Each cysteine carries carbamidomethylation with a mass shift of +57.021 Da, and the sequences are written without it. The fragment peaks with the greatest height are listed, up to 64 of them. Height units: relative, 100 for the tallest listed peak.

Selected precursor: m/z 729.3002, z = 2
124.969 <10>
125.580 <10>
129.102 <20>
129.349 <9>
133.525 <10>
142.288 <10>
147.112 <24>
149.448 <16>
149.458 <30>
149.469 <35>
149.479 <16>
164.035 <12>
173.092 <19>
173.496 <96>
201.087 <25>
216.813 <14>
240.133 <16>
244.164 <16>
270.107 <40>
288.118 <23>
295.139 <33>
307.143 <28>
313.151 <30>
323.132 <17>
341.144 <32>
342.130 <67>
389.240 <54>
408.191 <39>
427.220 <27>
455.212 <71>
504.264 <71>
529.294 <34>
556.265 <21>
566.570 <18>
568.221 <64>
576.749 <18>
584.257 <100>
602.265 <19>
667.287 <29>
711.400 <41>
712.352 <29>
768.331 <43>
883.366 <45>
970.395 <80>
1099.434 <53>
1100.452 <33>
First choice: EGTAESDTVCTCK
Confidence: 0.99
Formula: C55H92N16O26S2 | Calculated monoisotopic mass: 1456.5810 Da | Intensity explained: 34% | Backbone bonds with an ion: 10 of 12 | Taxon: Mus musculus | Measured neutral mass: 1456.586 Da
Peak annotations:
147.112 y1 +K
307.143 y2 +C
408.191 y3 +T
568.221 y4 +C
667.287 y5 +V
768.331 y6 +T
883.366 y7 +D
970.395 y8 +S
1099.434 y9 +E
288.118 b3 +EGT
129.102 y1-H2O
270.107 b3-H2O
341.144 b4-H2O

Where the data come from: Sampled organism(s): Mus musculus. Enzyme: trypsin. Instrument: Orbitrap Fusion Lumos; fragmentation: HCD.